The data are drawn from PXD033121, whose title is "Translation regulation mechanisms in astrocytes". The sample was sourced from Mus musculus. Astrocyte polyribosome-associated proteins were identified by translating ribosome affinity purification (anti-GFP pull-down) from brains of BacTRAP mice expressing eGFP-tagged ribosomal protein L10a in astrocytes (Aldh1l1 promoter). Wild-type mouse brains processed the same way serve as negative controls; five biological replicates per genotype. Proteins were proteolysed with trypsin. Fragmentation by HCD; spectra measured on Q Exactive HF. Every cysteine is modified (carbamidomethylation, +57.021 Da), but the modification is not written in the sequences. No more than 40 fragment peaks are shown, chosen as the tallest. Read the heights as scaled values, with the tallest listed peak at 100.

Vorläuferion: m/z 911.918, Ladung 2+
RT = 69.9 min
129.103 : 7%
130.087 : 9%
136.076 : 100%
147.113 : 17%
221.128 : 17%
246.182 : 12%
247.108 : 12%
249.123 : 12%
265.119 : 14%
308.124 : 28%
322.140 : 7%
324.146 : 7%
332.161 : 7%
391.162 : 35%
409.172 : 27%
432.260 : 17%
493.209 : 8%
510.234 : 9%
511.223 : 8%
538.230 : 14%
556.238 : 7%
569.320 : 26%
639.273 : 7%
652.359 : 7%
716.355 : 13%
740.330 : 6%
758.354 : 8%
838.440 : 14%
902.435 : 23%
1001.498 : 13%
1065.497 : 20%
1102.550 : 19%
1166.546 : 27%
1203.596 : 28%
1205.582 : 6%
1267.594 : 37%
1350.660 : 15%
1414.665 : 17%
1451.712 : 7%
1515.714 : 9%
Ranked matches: {"SGYTFTTYWM[+15.9949]HWVK": 0.98}
Modifications: oxidation on M10 | Molecular formula: C88H115N19O22S | Matched intensity: 94% | Cleavages seen: 11 of 13 | Source protein: ScFv 6H8 protein (scFv 6H8, Q7TQM2) | Location: 25-38 | Peptide ends: one end was not made by the enzyme | Order not shown by the fragments: S1-Y3
Assignments:
129.103 : 7% "y1-H2O"
130.087 : 9% "y1-NH3"
136.076 : 100% "Y immonium"
147.113 : 17% "y1"
221.128 : 17% "internal TF-CO"
246.182 : 12% "y2"
247.108 : 12% "internal YT-H2O"
249.123 : 12% "internal TF"
265.119 : 14% "internal YT"
308.124 : 28% "b3"
322.140 : 7% "internal GYT"
324.146 : 7% "internal HW"
332.161 : 7% "unassigned"
391.162 : 35% "b4-H2O"
409.172 : 27% "b4"
432.260 : 17% "y3"
493.209 : 8% "unassigned"
510.234 : 9% "unassigned"
511.223 : 8% "unassigned"
538.230 : 14% "b5-H2O"
556.238 : 7% "b5"
569.320 : 26% "y4"
639.273 : 7% "b6-H2O"
652.359 : 7% "y5-CH4SO"
716.355 : 13% "y5"
740.330 : 6% "b7-H2O"
758.354 : 8% "y11++"
838.440 : 14% "y6-CH4SO"
902.435 : 23% "y6"
1001.498 : 13% "y7-CH4SO"
1065.497 : 20% "y7"
1102.550 : 19% "y8-CH4SO"
1166.546 : 27% "y8"
1203.596 : 28% "y9-CH4SO"
1205.582 : 6% "unassigned"
1267.594 : 37% "y9"
1350.660 : 15% "y10-CH4SO"
1414.665 : 17% "y10"
1451.712 : 7% "y11-CH4SO"
1515.714 : 9% "y11"